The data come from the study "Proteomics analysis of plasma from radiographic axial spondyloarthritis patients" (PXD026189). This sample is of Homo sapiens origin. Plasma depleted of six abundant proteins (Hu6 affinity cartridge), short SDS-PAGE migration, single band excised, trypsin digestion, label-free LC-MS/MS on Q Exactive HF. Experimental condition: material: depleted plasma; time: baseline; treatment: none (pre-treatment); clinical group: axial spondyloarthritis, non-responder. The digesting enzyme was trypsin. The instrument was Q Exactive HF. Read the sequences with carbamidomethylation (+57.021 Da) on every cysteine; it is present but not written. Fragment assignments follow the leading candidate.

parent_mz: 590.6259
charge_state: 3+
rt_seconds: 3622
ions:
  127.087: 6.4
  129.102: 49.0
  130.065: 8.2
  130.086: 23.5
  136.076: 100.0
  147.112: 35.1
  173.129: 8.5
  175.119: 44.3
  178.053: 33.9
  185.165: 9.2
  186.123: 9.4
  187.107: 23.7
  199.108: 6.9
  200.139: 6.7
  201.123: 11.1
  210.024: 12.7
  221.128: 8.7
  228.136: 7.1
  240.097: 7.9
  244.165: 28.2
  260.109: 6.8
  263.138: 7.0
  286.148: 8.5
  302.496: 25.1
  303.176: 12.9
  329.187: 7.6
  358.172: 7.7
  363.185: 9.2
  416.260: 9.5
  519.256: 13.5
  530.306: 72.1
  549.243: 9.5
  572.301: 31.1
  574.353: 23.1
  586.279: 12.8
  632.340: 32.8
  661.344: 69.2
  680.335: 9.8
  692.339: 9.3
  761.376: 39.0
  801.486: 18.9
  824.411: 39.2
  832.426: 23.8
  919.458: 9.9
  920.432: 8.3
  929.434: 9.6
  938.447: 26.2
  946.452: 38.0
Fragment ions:
175.119: y1+
303.176: y2+
416.260: y3+
530.306: y4+
661.344: y5+
824.411: y6+
938.447: y7+
200.139: b2+
519.256: b5+
632.340: b6+
761.376: b7+
832.426: b8+
946.452: b9+
286.148: y2-NH3+
929.434: b9-NH3+
228.136: internal NL
136.076: Y immonium
Sequence: KAGDFLEANYMNLQR
Assignment confidence: high
Next best: none close
Formula: C77H120N22O24S | Calculated monoisotopic mass: 1768.8567 Da | Explained intensity: 54% | Backbone bonds with an ion: 11 of 14 | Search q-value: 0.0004 | Species: Homo sapiens | Cleavage: one end was not made by the enzyme | Order taken from the database: K1-A2, G3-F5